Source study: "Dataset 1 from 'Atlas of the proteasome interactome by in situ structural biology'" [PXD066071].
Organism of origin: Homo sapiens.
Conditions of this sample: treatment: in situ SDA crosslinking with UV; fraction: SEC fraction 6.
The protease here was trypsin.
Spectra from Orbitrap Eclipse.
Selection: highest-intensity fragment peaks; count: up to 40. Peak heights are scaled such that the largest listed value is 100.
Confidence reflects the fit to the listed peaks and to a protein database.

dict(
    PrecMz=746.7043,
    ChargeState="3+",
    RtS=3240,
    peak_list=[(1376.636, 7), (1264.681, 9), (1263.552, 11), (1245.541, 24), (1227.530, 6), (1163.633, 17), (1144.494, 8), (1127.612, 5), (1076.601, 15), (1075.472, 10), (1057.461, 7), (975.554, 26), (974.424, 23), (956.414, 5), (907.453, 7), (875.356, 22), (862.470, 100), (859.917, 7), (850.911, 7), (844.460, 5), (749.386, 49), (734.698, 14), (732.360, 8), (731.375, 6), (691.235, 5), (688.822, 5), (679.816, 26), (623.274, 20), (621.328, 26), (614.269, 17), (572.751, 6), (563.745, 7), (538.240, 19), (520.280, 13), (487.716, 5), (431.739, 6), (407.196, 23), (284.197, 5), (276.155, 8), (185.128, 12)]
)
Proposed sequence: SCLENSSRPTSTIWVSMLAR
Confidence: 0.70
Also possible: other, 0.30
Observed mass: 2237.091 Da
Annotation:
mz,ion
185.128,int(LA)
431.739,y7 2+
487.716,b9 2+
538.240,b10 2+
572.751,b11-H2O 2+
623.274,b12-H2O 2+
679.816,b13-H2O 2+
688.822,b13 2+
844.460,y7-H2O
862.470,y7
956.414,b9-H2O
974.424,b9
975.554,y8
1057.461,b10-H2O
1075.472,b10
1076.601,y9
1144.494,b11-H2O
1163.633,y10
1245.541,b12-H2O
1263.552,b12
1264.681,y11
1376.636,b13